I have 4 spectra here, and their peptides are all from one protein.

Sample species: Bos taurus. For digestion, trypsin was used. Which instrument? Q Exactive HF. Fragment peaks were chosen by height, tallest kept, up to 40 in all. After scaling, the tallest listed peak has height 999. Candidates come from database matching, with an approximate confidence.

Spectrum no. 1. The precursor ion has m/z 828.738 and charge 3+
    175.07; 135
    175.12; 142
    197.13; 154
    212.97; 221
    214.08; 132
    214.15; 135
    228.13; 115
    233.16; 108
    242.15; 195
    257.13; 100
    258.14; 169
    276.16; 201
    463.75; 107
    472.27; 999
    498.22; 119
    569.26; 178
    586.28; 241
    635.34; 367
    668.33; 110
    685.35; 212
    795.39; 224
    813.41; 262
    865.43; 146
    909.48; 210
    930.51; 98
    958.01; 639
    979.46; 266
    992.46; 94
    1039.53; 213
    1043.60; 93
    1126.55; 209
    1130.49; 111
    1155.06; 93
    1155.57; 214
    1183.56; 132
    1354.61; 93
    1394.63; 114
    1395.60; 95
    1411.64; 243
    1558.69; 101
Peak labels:
276.16 → y2
472.27 → y4
635.34 → y5
865.43 → y7
979.46 → y8
1183.56 → y10
1354.61 → y12
1411.64 → y13
1558.69 → y14
242.15 → b2
586.28 → b6
685.35 → b7
813.41 → b8
258.14 → y2-18
1394.63 → y13-17
498.22 → b5-17
569.26 → b6-17
668.33 → b7-17
795.39 → b8-18
214.15 → a2
197.13 → int PV
228.13 → int VQ
Match: QLASDAVQIFGGNGFNTEYPVEK [99%]

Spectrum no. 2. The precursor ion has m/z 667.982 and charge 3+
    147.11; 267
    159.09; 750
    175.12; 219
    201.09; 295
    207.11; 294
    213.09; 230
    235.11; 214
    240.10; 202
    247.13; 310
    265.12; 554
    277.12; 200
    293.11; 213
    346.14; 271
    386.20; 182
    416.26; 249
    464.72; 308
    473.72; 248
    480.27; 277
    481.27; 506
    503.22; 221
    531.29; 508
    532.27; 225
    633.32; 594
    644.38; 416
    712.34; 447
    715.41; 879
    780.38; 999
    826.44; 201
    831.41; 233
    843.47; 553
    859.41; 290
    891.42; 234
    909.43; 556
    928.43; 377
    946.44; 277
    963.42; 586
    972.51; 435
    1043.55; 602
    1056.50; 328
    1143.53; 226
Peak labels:
147.11 → y1
532.27 → y4
633.32 → y5
780.38 → y6
909.43 → y7
1056.50 → y8
1143.53 → y9
712.34 → b7
859.41 → b8
946.44 → b9
473.72 → b9^2
928.43 → b16^2
386.20 → y3-17
891.42 → y7-18
247.13 → b4-18^2
464.72 → b9-18^2
831.41 → a8
Match: QREPGSGFSFEFTEQQK [99%]

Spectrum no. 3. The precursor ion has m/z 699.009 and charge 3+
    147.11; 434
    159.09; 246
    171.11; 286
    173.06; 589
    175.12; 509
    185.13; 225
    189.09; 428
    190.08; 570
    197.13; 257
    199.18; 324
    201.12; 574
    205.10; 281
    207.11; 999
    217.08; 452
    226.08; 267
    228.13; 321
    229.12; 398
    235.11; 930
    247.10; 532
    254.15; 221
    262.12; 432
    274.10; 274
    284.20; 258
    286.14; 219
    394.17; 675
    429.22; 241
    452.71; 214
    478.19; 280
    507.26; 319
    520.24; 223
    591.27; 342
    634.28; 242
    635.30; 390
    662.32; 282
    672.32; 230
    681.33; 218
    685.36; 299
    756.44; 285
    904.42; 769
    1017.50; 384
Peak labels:
190.08 → y2
247.10 → y3
394.17 → y4
507.26 → y5
635.30 → y6
235.11 → b2
478.19 → b5
591.27 → b6
662.32 → b7
904.42 → b9
1017.50 → b10
173.06 → y2-17
207.11 → a2
171.11 → int AV
185.13 → int IA
201.12 → int DI-28
205.10 → int FG
228.13 → int VQ
229.12 → int DI
262.12 → int FGG
274.10 → int ASD
286.14 → int GDI
Match: AYAGDIANQLASDAVQIFGGN [99%]

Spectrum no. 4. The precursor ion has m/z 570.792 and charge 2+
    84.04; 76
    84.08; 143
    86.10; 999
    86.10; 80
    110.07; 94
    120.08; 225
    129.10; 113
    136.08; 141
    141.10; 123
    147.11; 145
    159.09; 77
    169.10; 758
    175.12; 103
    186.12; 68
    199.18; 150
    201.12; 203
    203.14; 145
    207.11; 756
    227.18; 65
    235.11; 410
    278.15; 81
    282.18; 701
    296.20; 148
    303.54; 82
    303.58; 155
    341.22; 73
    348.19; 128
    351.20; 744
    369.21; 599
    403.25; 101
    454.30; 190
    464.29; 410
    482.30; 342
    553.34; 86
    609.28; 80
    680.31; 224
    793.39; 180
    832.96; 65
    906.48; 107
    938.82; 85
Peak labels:
147.11 → y1
278.15 → y2
609.28 → y5
680.31 → y6
793.39 → y7
906.48 → y8
235.11 → b2
348.19 → b3
129.10 → y1-18
207.11 → a2
84.04 → E-18 immonium
84.08 → K-17 immonium
86.10 → L/I immonium
120.08 → F immonium
Match: SFLLAEMAMK [99%]

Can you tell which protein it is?
Medium-chain specific acyl-CoA dehydrogenase, mitochondrial (ACADM, Q3SZB4).

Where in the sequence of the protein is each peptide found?
QREPGSGFSFEFTEQQK (30-46), SFLLAEMAMK (320-329), AYAGDIANQLASDAVQIFGGN (359-379), QLASDAVQIFGGNGFNTEYPVEK (367-389).

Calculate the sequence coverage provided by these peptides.
58 of 421 residues; coverage 14%.